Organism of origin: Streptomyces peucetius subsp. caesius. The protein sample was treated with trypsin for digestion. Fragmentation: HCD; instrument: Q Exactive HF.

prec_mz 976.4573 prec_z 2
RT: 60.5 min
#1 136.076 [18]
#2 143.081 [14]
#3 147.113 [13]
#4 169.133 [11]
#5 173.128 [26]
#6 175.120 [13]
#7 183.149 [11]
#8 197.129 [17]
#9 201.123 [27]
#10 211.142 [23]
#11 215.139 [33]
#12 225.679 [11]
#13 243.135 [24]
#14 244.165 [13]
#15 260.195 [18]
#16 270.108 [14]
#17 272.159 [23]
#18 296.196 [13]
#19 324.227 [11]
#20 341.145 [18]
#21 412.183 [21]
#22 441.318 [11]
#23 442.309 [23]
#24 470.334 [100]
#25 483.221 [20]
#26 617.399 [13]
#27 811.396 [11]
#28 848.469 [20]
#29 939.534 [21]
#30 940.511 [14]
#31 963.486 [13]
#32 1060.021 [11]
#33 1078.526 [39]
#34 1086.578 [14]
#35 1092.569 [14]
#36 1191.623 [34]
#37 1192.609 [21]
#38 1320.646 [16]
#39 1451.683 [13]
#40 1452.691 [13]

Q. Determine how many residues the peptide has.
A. 18 amino acid residues.

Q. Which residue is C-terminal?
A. Lysine, written K.

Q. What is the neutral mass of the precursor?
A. The calculation (m/z − 1.00728) × 2 returns 1950.900 Da.

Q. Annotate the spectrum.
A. y1 +K (147.113), y2 +L (260.195), y4 +PL (470.334), y5 +F (617.399), y7 +C[+57.0215]A (848.469), y8 +D (963.486), y9 +D (1078.526), y10 +L (1191.623), y11 +E (1320.646), y12 +M (1451.683), b2 +AA (143.081), b5-18 (412.183), b6-18 (483.221), int PL-28 (183.149), int PL (211.142), int EL-28 (215.139), int EL (243.135), int PLL (324.227), y12 isotope (1452.691)

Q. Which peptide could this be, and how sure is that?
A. AAEGTAMELDDC[+57.0215]AFPLLK (probable)

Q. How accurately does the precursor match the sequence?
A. The calculated m/z equals 976.4606; accordingly, the error equals -3.4 ppm.

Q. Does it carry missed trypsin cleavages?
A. No.